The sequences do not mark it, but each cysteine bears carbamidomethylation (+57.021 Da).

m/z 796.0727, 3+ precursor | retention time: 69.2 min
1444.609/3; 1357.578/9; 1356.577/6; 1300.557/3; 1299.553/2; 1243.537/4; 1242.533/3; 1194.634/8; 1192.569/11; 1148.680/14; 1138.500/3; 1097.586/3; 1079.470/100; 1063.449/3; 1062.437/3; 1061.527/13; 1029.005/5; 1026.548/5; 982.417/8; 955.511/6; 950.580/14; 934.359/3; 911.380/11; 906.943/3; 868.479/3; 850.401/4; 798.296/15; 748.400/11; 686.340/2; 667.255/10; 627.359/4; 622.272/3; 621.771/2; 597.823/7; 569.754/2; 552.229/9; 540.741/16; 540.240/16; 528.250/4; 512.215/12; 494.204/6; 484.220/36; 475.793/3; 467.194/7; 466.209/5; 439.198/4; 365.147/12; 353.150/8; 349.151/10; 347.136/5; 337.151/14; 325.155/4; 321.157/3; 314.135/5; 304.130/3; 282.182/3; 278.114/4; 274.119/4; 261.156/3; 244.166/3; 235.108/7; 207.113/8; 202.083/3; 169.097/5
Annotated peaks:
244.17 y2
597.82 y12²⁺
748.40 b6
868.48 y8
955.51 y9
1026.55 y10
1061.53 b9
1097.59 y11
1192.57 b10
1194.63 y12
Likeliest peptide: YRSEVLPTDMPAASAPDVIEPK
Estimated probability: 90%
Mods: none
Theoretical neutral mass: 2385.1886 Da
Matched intensity: 13%
Backbone bonds with an ion: 8 of 21
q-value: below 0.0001
Observed mass: 2385.196 Da
Stretches of unproven order: Y1-L6, P7-D9, A15-E20, P21-K22
Probable second peptide in the scan: FSGGYPALMDCMNK [z=2] - b2 235.11, y2 261.16, b4 349.15, b5 512.22, y4 552.23, y5 667.26, y6 798.30, y7 911.38, y8 982.42, y9 1079.47, y10 1242.53, y11 1299.55, y12 1356.58

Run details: The sample originates from Cricetulus griseus. Sample conditions: strain: CHO-K1GS (non-antibody producing); material: cell pellet; medium: CD FortiCHO with 4 mM L-glutamine; treatment: cycloheximide before harvest; dose: 100 µg/ml for 5 min; time: 96 h (exponential phase). The peptides come from proteins digested with trypsin. Precursors were fragmented using HCD; instrument: Orbitrap Eclipse.